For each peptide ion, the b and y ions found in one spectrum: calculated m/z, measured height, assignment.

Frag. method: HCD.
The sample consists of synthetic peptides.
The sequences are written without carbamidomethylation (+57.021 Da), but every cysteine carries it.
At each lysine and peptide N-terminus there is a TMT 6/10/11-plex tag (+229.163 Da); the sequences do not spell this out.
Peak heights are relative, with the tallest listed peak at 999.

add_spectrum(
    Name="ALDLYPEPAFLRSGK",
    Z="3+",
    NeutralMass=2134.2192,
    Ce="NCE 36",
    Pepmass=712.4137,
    mz=[301.207,338.719,376.276,395.261,414.291,433.297,468.795,520.329,529.318,552.840,617.361,642.402,665.888,676.430,747.419,789.514,803.961,805.466,808.456,861.475,902.518,918.017,936.583,1007.620,1031.561,1104.673,1199.651,1233.715,1330.768,1346.719,1493.831,1606.915,1721.942],
    intensity=[290,20,30,30,140,90,20,230,829,999,30,480,470,20,220,20,340,639,40,130,20,130,30,20,320,180,40,30,360,20,50,10,10],
    assignment=["b1","y4^2+","y1","y5^2+","b2","y2","y6^2+","y3","b3","y8^2+","y9^2+","b4","y10^2+","y4","y11^2+","y5","y12^2+","b5","b12^2+","y13^2+","b6","y14^2+","y6","y7","b7","y8","b9","y9","y10","b10","y11","y12","y13"]
)

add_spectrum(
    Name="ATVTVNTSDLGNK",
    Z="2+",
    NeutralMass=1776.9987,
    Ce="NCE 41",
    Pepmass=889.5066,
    mz=[301.207,376.276,402.255,490.319,501.323,547.340,602.371,660.424,701.440,775.451,815.482,862.483,916.530,963.531,1003.562,1077.574,1118.589,1176.642,1231.673,1277.690],
    intensity=[719,420,999,170,549,360,599,370,160,70,120,70,30,50,10,60,90,30,10,30],
    assignment=["b1","y1","b2","y2","b3","y3","b4","y4","b5","y5","b6","y6","b7","y7","b8","y8","b9","y9","b10","y10"]
)

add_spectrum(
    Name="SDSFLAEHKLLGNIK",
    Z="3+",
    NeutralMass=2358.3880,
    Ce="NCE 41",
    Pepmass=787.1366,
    mz=[317.202,376.276,432.229,489.360,519.261,603.403,622.429,660.424,666.330,690.958,737.409,773.508,779.414,793.951,850.451,886.592,979.493,1116.552],
    intensity=[100,999,350,200,120,70,60,230,240,50,180,180,220,40,170,110,170,40],
    assignment=["b1","y1","b2","y2","b3","y3","y7^2+","y4","b4","y8^2+","b9^2+","y5","b5","b10^2+","b6","y6","b7","b8"]
)